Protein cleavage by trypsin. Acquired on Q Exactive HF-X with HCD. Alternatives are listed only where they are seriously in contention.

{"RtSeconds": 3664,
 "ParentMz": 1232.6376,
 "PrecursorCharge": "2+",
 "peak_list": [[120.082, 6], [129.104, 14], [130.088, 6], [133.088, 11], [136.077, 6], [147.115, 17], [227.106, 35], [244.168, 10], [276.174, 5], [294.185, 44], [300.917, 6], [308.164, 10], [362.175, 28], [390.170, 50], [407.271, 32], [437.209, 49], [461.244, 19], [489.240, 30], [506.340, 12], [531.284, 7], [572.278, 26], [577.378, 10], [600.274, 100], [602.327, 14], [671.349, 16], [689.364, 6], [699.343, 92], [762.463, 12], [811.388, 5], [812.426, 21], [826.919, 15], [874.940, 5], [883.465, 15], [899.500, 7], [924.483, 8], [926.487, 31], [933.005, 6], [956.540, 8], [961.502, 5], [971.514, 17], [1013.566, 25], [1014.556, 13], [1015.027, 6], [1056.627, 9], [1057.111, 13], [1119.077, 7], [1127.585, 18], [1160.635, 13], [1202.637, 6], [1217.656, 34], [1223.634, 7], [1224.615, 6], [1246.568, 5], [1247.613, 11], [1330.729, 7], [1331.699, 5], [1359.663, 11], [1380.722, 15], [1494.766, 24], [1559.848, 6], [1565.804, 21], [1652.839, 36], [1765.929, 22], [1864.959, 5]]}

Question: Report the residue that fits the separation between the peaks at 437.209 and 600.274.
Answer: The gap is 163.065, which matches tyrosine (Y), residue mass 163.063.

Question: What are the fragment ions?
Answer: 600.274 b5, 699.343 b6, 390.170 int(PEY), 437.209 b4, 294.185 y2, 1652.839 y16, 227.106 int(PE), 1217.656 y12, 407.271 y3, 489.240 int(VPEY), 572.278 a5, 1013.566 y10, 1494.766 y14, 1765.929 y17, 812.426 b7, 1565.804 y15, 1127.585 y21^2, 147.115 y1, 671.349 a6, 1380.722 y13, 883.465 y17^2, 826.919 y16^2, 602.327 int(PEYVL), 129.104 y1-H2O, 1160.635 y11, 506.340 y4, 762.463 y7, 1247.613 b11, 577.378 y5, 308.164 b3, 956.540 y9, 924.483 y18-NH3^2, 1223.634 precursor-H2O^2, 1119.077 y21-NH3^2, 120.082 imm. F, 933.005 y18^2, 130.088 y1-NH3, 689.364 int(PEYVLS), 136.077 imm. Y, 276.174 y2-H2O

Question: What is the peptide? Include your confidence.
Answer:
#1 (-17.03)-QVPEYVLSANYGFGGHNAAVIFK - 0.99

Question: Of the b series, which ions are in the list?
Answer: b3, b4, b5, b6, b7 and b11.